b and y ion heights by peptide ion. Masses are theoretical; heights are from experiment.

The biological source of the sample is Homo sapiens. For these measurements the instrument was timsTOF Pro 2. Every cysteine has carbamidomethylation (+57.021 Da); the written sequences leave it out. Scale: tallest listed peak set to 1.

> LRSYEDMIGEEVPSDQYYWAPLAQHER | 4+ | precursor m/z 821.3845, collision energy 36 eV
425.730 -- 0.19 y7++
441.220 -- 0.77 y3+
448.203 -- 0.40 b7++
533.255 -- 0.69 b9++
597.777 -- 0.96 b10++
640.316 -- 0.40 y5+
649.330 -- 0.73 b5+
662.298 -- 0.52 b11++
753.400 -- 0.54 y6+
764.357 -- 0.44 b6+
850.453 -- 0.81 y7+
882.410 -- 1.00 y14++
895.398 -- 0.19 b7+
921.490 -- 0.73 y8+
925.417 -- 0.56 b16++
930.937 -- 0.81 y15++
980.471 -- 0.56 y16++
1008.482 -- 0.56 b8+
1065.503 -- 0.71 b9+
1107.569 -- 0.19 y9+
1270.633 -- 0.25 y10+
1323.589 -- 0.27 b11+
1433.696 -- 0.19 y11+

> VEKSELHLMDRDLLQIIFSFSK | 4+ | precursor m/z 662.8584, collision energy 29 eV
381.213 -- 0.26 y3+
412.219 -- 0.36 b7++
444.245 -- 0.13 b4+
468.245 -- 0.46 y4+
468.761 -- 0.79 b8++
534.281 -- 0.29 b9++
573.288 -- 0.78 b5+
615.314 -- 0.67 y5+
669.845 -- 0.35 b11++
727.359 -- 0.23 b12++
728.398 -- 0.28 y6+
840.443 -- 0.24 b14++
841.482 -- 0.24 y7+
856.956 -- 0.12 y14++
904.472 -- 0.29 b15++
913.498 -- 0.40 y15++
961.014 -- 0.58 b16++
969.540 -- 0.37 y8+
1017.556 -- 1.00 b17++
1146.606 -- 0.27 y19++

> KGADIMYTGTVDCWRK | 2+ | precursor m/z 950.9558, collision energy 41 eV
372.188 -- 0.56 b4+
485.272 -- 0.49 b5+
616.312 -- 1.00 b6+
649.324 -- 0.56 y4+
779.376 -- 0.56 b7+
880.423 -- 0.51 b8+
937.445 -- 0.51 b9+
1021.488 -- 0.49 y8+
1122.536 -- 0.62 y9+
1137.561 -- 0.49 b11+
1252.588 -- 0.47 b12+
1285.599 -- 0.98 y10+
1529.724 -- 0.24 y12+

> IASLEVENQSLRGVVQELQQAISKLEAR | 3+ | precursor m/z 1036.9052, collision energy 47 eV
246.156 -- 0.74 y2+
408.751 -- 0.34 y7++
488.283 -- 0.46 y4+
514.287 -- 0.52 b5+
616.378 -- 0.18 y5+
703.410 -- 0.43 y6+
748.907 -- 0.34 b14++
816.494 -- 0.54 y7+
887.531 -- 0.74 y8+
926.992 -- 0.39 b17++
1015.589 -- 0.44 y9+
1047.563 -- 0.87 b19++
1063.108 -- 0.75 y19++
1111.592 -- 0.18 b20++
1143.648 -- 0.33 y10+
1147.111 -- 0.77 b21++
1184.159 -- 0.85 y21++
1248.680 -- 0.38 y22++
1298.214 -- 0.18 y23++
1340.717 -- 0.64 b12+
1362.736 -- 0.20 y24++
1367.759 -- 0.52 b25++
1385.775 -- 0.18 y12+
1496.807 -- 0.18 b14+
1513.833 -- 1.00 y13+
1595.875 -- 0.87 b15+

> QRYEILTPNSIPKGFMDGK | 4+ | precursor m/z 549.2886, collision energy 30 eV
289.140 -- 1.00 b4++
299.139 -- 0.12 y5++
319.161 -- 0.11 y3+
327.649 -- 0.31 y6++
440.223 -- 0.12 y8++
448.230 -- 0.11 b3+
496.765 -- 0.94 y9++
577.273 -- 0.62 b4+
597.270 -- 0.33 y5+
597.303 -- 0.59 y11++
645.829 -- 0.52 y12++
654.292 -- 0.32 y6+
690.357 -- 0.41 b5+
782.387 -- 0.55 y7+
803.441 -- 0.25 b6+
879.439 -- 0.12 y8+
904.489 -- 0.23 b7+
1079.555 -- 0.45 y10+
1193.598 -- 0.41 y11+

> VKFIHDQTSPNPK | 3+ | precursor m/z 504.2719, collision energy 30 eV
244.166 -- 1.00 y2+
358.208 -- 0.73 y3+
455.261 -- 0.66 y4+
512.246 -- 0.86 y9++
542.293 -- 0.18 y5+
568.788 -- 0.45 y10++
625.382 -- 0.18 b5+
706.370 -- 0.66 y12++
886.427 -- 0.41 y8+
1023.485 -- 0.82 y9+
1283.638 -- 0.20 y11+

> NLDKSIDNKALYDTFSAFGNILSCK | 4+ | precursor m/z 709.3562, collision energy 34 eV
228.134 -- 0.42 b2+
307.143 -- 0.61 y2+
343.161 -- 0.64 b3+
394.175 -- 0.54 y3+
507.260 -- 0.61 y4+
558.288 -- 0.43 b5+
620.344 -- 0.21 y5+
734.387 -- 0.28 y6+
786.399 -- 0.70 b7+
791.408 -- 0.51 y7+
796.402 -- 1.00 b14++
900.442 -- 0.09 b8+
913.452 -- 0.75 b16++
938.476 -- 0.13 y8+
1009.514 -- 0.09 y9+
1096.546 -- 0.34 y10+
1099.574 -- 0.40 b10+
1139.065 -- 0.33 y20++
1490.749 -- 0.09 b13+

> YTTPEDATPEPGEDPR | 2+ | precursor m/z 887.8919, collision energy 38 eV
265.118 -- 0.62 b2+
272.172 -- 0.65 y2+
366.166 -- 0.10 b3+
387.199 -- 0.36 y3+
516.241 -- 0.11 y4+
573.263 -- 0.12 y5+
592.261 -- 0.12 b5+
670.315 -- 0.57 y6+
707.288 -- 0.20 b6+
778.325 -- 0.56 b7+
799.358 -- 0.39 y7+
879.373 -- 0.25 b8+
896.411 -- 1.00 y8+
997.458 -- 0.57 y9+
1068.496 -- 0.41 y10+
1105.468 -- 0.66 b10+
1183.523 -- 0.19 y11+
1388.585 -- 0.22 b13+
1409.618 -- 0.11 y13+
1503.612 -- 0.21 b14+

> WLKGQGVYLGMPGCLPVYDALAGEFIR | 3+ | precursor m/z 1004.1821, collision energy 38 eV
428.266 -- 0.34 b3+
435.271 -- 0.39 y3+
551.806 -- 0.32 b10++
564.314 -- 0.09 y4+
613.346 -- 0.11 b5+
617.326 -- 0.44 b11++
621.336 -- 0.18 y5+
675.856 -- 0.48 y12++
692.373 -- 0.32 y6+
694.363 -- 0.30 b13++
732.398 -- 0.18 y13++
769.436 -- 0.10 b7+
774.379 -- 0.51 b14++
805.457 -- 0.72 y7+
830.921 -- 0.22 b15++
876.494 -- 0.58 y8+
879.447 -- 0.64 b16++
889.451 -- 0.44 y16++
928.981 -- 0.49 b17++
954.971 -- 0.25 y17++
983.482 -- 0.77 y18++
991.521 -- 0.56 y9+
1010.513 -- 0.49 b18++
1045.583 -- 0.09 b9+
1068.026 -- 0.09 b19++
1102.604 -- 0.10 b10+
1121.555 -- 0.37 y20++
1154.584 -- 0.38 y10+
1160.087 -- 0.19 b21++
1195.605 -- 0.54 b22++
1233.645 -- 0.47 b11+
1253.652 -- 0.31 y11+
1292.140 -- 0.24 y24++
1350.705 -- 1.00 y12+
1356.188 -- 0.09 y25++
1362.172 -- 0.18 b25++
1463.789 -- 0.09 y13+
1660.834 -- 0.25 b15+

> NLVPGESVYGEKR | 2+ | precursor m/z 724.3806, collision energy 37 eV
228.134 -- 0.14 b2+
303.214 -- 0.06 y2+
327.203 -- 0.53 b3+
424.255 -- 0.04 b4+
432.257 -- 0.02 y3+
489.278 -- 0.06 y4+
610.320 -- 0.02 b6+
652.341 -- 0.24 y5+
697.352 -- 0.01 b7+
751.410 -- 0.04 y6+
796.420 -- 0.02 b8+
838.442 -- 0.05 y7+
967.484 -- 0.05 y8+
1024.506 -- 0.12 y9+
1121.559 -- 1.00 y10+
1220.627 -- 0.08 y11+

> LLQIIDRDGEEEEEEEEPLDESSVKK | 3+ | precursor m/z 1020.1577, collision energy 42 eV
355.234 -- 0.45 b3+
468.318 -- 0.32 b4+
501.777 -- 1.00 y9++
566.298 -- 0.70 y10++
677.383 -- 0.50 y6+
695.341 -- 0.77 y12++
770.878 -- 0.62 b13++
792.410 -- 0.47 y7+
852.530 -- 0.38 b7+
888.905 -- 0.33 y15++
953.426 -- 0.70 y16++
1002.547 -- 0.32 y9+
1024.579 -- 0.17 b9+
1028.963 -- 0.41 b17++
1131.589 -- 0.35 y10+
1153.621 -- 0.33 b10+
1256.067 -- 0.76 b21++
1260.632 -- 0.92 y11+
1411.706 -- 0.35 b12+
1416.649 -- 0.18 y24++